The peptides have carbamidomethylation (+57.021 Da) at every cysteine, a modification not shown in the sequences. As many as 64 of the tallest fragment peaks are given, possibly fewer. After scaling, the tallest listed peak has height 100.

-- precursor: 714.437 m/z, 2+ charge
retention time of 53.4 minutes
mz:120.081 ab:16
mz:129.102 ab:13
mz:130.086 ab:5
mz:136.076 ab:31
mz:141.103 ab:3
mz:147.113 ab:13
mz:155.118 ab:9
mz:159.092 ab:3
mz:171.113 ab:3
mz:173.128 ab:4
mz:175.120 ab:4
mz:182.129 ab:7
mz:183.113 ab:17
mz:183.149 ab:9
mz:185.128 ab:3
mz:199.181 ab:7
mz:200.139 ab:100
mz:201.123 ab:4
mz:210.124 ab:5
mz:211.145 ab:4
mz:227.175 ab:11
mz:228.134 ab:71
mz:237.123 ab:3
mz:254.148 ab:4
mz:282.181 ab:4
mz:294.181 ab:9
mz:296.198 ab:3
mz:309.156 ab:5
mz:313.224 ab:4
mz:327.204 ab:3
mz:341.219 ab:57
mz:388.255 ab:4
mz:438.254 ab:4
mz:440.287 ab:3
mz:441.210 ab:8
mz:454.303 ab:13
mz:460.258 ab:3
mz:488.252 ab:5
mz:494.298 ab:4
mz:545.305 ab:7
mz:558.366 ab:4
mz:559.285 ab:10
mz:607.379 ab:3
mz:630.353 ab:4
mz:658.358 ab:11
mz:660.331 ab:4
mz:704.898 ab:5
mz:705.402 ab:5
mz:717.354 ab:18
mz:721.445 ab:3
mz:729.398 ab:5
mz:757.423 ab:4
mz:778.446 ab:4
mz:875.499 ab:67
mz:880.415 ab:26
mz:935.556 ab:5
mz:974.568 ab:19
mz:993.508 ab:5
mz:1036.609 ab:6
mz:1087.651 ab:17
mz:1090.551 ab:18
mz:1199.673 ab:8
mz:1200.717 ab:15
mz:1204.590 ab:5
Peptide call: NIIIVPGYGLAVAK (almost certain)
PTMs: none
Molecular formula: C68H114N16O17
Theoretical neutral mass: 1426.8548 Da
Intensity explained: 63%
Observed mass: 1426.859 Da
Order taken from the database: N1-I2, G7-Y8, G9-L10, A11-A13
Ions assigned:
mz:120.081 ab:16 [?]
mz:129.102 ab:13 [y(1)-H2O]
mz:130.086 ab:5 [y(1)-NH3]
mz:136.076 ab:31 [immonium Y]
mz:141.103 ab:3 [?]
mz:147.113 ab:13 [y(1)]
mz:155.118 ab:9 [?]
mz:159.092 ab:3 [?]
mz:171.113 ab:3 [int(GL)]
mz:173.128 ab:4 [?]
mz:175.120 ab:4 [?]
mz:182.129 ab:7 [?]
mz:183.113 ab:17 [?]
mz:183.149 ab:9 [?]
mz:185.128 ab:3 [int(LA)]
mz:199.181 ab:7 [int(II-CO)]
mz:200.139 ab:100 [a(2)]
mz:201.123 ab:4 [y(2)-NH3]
mz:210.124 ab:5 [b(2)-H2O]
mz:211.145 ab:4 [?]
mz:227.175 ab:11 [int(II)]
mz:228.134 ab:71 [b(2)]
mz:237.123 ab:3 [?]
mz:254.148 ab:4 [int(VPG)]
mz:282.181 ab:4 [?]
mz:294.181 ab:9 [?]
mz:296.198 ab:3 [?]
mz:309.156 ab:5 [?]
mz:313.224 ab:4 [a(3)]
mz:327.204 ab:3 [?]
mz:341.219 ab:57 [b(3)]
mz:388.255 ab:4 [y(4)]
mz:438.254 ab:4 [y(9)++]
mz:440.287 ab:3 [?]
mz:441.210 ab:8 [?]
mz:454.303 ab:13 [b(4)]
mz:460.258 ab:3 [?]
mz:488.252 ab:5 [int(PGYGL)]
mz:494.298 ab:4 [?]
mz:545.305 ab:7 [?]
mz:558.366 ab:4 [y(6)]
mz:559.285 ab:10 [int(PGYGLA)]
mz:607.379 ab:3 [?]
mz:630.353 ab:4 [?]
mz:658.358 ab:11 [?]
mz:660.331 ab:4 [?]
mz:704.898 ab:5 [?]
mz:705.402 ab:5 [?]
mz:717.354 ab:18 [?]
mz:721.445 ab:3 [?]
mz:729.398 ab:5 [?]
mz:757.423 ab:4 [?]
mz:778.446 ab:4 [y(8)]
mz:875.499 ab:67 [y(9)]
mz:880.415 ab:26 [?]
mz:935.556 ab:5 [?]
mz:974.568 ab:19 [y(10)]
mz:993.508 ab:5 [?]
mz:1036.609 ab:6 [?]
mz:1087.651 ab:17 [y(11)]
mz:1090.551 ab:18 [?]
mz:1199.673 ab:8 [?]
mz:1200.717 ab:15 [?]
mz:1204.590 ab:5 [?]

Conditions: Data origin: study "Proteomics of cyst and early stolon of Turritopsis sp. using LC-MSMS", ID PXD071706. Sample details: organism: Turritopsis sp; material: cyst; treatment: mechanical injury. Enzyme: trypsin. The fragmentation method was HCD, and the measurements were made on LTQ Orbitrap.